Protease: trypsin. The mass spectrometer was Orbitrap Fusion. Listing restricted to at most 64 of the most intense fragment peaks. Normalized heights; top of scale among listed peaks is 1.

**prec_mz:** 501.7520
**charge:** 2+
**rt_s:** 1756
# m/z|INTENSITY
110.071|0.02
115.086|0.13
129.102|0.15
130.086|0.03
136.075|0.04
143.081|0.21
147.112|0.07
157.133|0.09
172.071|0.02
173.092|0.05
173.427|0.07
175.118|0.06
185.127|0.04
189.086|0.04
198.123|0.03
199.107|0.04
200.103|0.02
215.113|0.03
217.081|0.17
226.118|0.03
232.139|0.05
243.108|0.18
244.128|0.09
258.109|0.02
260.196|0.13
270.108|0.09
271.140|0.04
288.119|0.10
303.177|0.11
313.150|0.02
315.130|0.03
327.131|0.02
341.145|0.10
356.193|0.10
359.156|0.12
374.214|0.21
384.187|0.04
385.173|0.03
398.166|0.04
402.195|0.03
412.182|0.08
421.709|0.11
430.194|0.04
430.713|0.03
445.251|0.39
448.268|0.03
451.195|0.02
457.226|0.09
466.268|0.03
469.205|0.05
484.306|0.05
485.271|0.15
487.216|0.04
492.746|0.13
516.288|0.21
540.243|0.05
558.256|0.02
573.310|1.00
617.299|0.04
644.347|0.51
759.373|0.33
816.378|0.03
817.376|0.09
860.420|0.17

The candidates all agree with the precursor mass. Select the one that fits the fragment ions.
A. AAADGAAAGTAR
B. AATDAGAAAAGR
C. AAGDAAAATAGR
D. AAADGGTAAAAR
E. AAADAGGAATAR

It's B: AATDAGAAAAGR.

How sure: very strong
What each peak is: {"a2": 115.086, "b2": 143.081, "int AT": 173.092, "y1": 175.118, "int TD-28": 189.086, "int AGA": 200.103, "y2-17": 215.113, "int TD": 217.081, "b3-18": 226.118, "y2": 232.139, "b3": 244.128, "int ATD-18": 270.108, "int AGAA": 271.140, "int ATD": 288.119, "y3": 303.177, "int DAGA": 315.130, "b4-18": 341.145, "b4": 359.156, "y4": 374.214, "a5": 402.195, "b5-18": 412.182, "y10-18^2": 421.709, "b5": 430.194, "y10^2": 430.713, "y5": 445.251, "y11-18^2": 457.226, "b6-18": 469.205, "b6": 487.216, "parent-18^2": 492.746, "y6": 516.288, "b7-18": 540.243, "b7": 558.256, "y7": 573.310, "y8": 644.347, "y9": 759.373, "y10": 860.420}